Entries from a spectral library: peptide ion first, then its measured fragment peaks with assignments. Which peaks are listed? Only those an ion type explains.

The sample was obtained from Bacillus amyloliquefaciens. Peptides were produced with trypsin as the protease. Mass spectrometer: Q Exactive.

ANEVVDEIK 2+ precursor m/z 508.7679
129.102(40) "y1-H2O",130.087(10) "y1-NH3",147.113(33) "y1",158.093(13) "a2",
169.061(45) "b2-NH3",186.087(48) "b2",215.101(9) "VD internal",244.092(12) "NE internal",
245.077(29) "DE internal",260.197(42) "y2",298.104(32) "b3-NH3",315.130(15) "b3",
344.145(38) "VDE internal",371.230(13) "y3-H2O",443.212(11) "EVVD internal",504.266(33) "y4",
603.334(100) "y5",702.399(33) "y6",831.439(32) "y7"
Confidence: secure, 99%

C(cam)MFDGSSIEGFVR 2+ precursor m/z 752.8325
104.053(4) "immonium M",120.081(43) "immonium F",133.043(24) "a1",175.119(29) "y1",
215.139(17) "IE-CO internal",243.133(4) "IE internal",263.103(6) "FD internal",264.083(87) "a2",
292.078(59) "b2",439.145(15) "b3",478.277(40) "y4",607.319(21) "y5",
720.402(13) "y6",807.435(36) "y7",894.468(20) "y8",933.470(5) "y9-H2O",
951.490(90) "y9",1066.517(72) "y10",1195.564(10) "y11-H2O",1213.584(100) "y11"
Confidence: secure, 99%